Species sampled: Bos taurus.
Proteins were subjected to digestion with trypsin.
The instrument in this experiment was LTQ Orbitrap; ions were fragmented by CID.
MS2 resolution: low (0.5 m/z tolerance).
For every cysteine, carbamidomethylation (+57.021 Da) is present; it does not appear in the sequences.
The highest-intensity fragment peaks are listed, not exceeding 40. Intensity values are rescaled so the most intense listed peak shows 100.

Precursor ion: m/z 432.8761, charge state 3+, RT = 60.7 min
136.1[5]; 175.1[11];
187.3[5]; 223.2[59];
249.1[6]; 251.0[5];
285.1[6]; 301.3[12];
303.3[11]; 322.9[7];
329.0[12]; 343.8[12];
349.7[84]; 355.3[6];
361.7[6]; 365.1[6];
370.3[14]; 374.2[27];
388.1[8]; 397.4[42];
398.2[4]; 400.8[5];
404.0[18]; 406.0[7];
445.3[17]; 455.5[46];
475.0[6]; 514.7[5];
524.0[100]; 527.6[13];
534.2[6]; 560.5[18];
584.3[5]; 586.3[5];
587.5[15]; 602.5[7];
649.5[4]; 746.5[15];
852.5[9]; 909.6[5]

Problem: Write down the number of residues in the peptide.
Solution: It contains 10 residues.

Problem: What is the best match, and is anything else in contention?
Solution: {"SYHYWDAAKR": 0.99}

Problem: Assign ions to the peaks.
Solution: 175.1 y1; 303.3 y2; 445.3 y4; 560.5 y5; 746.5 y6; 909.6 y7; 455.5 y7++; 524.0 y8++; 349.7 y8+++; 404.0 y9+++; 251.0 b2; 388.1 b3; 852.5 b6; 343.8 y8-H2O+++; 370.3 b3-H2O; 223.2 a2; 374.2 y3 or y6++; 136.1 immonium Y

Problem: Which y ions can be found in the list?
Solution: y1, y2, y4, y5, y6, y7, y8 and y9.

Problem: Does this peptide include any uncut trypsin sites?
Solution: 1 in total, after K9.